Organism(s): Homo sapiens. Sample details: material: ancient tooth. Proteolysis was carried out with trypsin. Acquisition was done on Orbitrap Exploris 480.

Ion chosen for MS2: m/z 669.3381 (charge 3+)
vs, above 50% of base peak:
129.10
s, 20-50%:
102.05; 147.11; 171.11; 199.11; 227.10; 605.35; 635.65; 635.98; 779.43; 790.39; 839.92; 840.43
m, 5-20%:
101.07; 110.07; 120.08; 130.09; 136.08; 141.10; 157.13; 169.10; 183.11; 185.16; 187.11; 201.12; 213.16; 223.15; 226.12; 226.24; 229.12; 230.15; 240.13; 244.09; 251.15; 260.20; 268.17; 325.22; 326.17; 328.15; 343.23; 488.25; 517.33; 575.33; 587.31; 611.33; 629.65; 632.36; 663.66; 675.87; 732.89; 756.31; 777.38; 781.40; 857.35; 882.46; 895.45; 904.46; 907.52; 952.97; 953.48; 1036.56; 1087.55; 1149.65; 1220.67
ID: TPEVDDEALEKFDK[Carboxymethyl]ALK [75%]
Measured neutral mass: 2004.992 Da
Ion assignments: y1-H2O (129.10); y16(3+) iso1 (635.98); y1 (147.11); y13(2+) (790.39); y14(2+) iso1 (840.43); a2 (171.11); b2 (199.11); y14(2+) (839.92); y16(3+) (635.65); immonium E (102.05); y6 (779.43); y15(2+) (904.46); immonium F (120.08); y8 (1036.56); b3 (328.15); y7 (907.52); y1-NH3 (130.09); y12(2+) (732.89); y4 (517.33); y15-H2O(2+) (895.45); y2 (260.20); y16(2+) (952.97); y5 (632.36); p-NH3(3+) (663.66); int. PEV (326.17); y10 (1220.67); b8 (857.35); y9 (1149.65); y9(2+) (575.33); y13-H2O(2+) (781.40)